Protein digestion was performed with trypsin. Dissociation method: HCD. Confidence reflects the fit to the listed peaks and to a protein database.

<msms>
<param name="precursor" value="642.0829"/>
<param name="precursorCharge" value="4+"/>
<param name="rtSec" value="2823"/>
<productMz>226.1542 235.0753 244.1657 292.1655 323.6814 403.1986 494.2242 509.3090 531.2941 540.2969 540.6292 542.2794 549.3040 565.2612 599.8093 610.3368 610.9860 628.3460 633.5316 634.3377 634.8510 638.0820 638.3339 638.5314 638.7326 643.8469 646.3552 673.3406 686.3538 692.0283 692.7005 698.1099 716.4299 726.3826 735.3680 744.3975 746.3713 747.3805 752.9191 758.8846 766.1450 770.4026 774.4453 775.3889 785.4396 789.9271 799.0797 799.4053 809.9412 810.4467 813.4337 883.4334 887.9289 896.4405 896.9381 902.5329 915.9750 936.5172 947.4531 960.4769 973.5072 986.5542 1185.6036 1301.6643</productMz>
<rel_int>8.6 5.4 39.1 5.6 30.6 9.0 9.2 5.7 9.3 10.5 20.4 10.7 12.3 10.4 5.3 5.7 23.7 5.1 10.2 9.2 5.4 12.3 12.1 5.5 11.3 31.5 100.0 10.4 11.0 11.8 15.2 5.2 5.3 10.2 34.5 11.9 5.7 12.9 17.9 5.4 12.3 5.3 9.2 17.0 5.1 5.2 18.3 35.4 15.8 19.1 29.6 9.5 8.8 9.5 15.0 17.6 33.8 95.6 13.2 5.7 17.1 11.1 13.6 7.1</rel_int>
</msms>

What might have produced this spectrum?
GLASYKDPDNPGRFSSVKPGTFPK - confident, 99%

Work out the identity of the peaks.
  244.17 y2
  549.30 y5
  646.36 y6
  323.68 y6++
  774.45 y7
  752.92 y14++
  809.94 y15++
  540.30 y15+++
  915.98 y17++
  610.99 y17+++
  973.51 y18++
  746.37 y20+++
  775.39 y21+++
  799.08 y22+++
  735.37 b7
  947.45 b9
  896.44 b17++
  960.48 b18++
  692.03 b20+++
  226.15 y2-H2O
  531.29 y5-H2O
  628.35 y6-H2O
  744.40 y14-NH3++
  887.93 b17-NH3++
  292.17 int(YK)
  403.20 int(PGTF)
  494.22 int(SYKD)
  540.63 y15+++ M+1
  810.45 y15++ M+1
  896.94 b17++ M+1

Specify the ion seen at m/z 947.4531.
m/z 947.4531 = b9; the first 9 residues (GLASYKDPD), charge 1+.